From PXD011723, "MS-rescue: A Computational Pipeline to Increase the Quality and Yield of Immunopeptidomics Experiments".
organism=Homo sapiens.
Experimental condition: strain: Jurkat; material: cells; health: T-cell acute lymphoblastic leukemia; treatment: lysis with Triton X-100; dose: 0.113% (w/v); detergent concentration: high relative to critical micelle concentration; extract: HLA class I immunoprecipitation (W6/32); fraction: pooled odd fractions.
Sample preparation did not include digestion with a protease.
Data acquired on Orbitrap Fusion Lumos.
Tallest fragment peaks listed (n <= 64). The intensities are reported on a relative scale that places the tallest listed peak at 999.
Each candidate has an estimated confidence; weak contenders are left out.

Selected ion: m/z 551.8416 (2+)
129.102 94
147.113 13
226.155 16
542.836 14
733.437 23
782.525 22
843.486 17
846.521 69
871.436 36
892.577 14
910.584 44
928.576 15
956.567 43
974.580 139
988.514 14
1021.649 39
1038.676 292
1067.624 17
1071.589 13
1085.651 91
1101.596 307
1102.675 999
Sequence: KQLGRIM[Oxidation]LK
Match confidence: 90%
PTMs: oxidation on M7 | Molecular formula: C48H91N15O12S | Mass error: -0.5 ppm | Matched intensity: 65% | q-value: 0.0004 | From protein: Small nuclear ribonucleoprotein E (SNRPE, P62304) | Residues: 72-80 | Protein's organism: Homo sapiens | Measured neutral mass: 1101.669 Da | Stretches of unproven order: G4-M7
Annotation:
129.102 94 y1-H2O
147.113 13 y1
226.155 16 ?
542.836 14 precursor-H2O 2+
733.437 23 y6
782.525 22 y7-CH4SO
843.486 17 b7
846.521 69 y7
871.436 36 ?
892.577 14 b8-CH4SO
910.584 44 y8-CH4SO
928.576 15 a8
956.567 43 b8
974.580 139 y8
988.514 14 ?
1021.649 39 ?
1038.676 292 ?
1067.624 17 ?
1071.589 13 ?
1085.651 91 ?
1101.596 307 ?
1102.675 999 precursor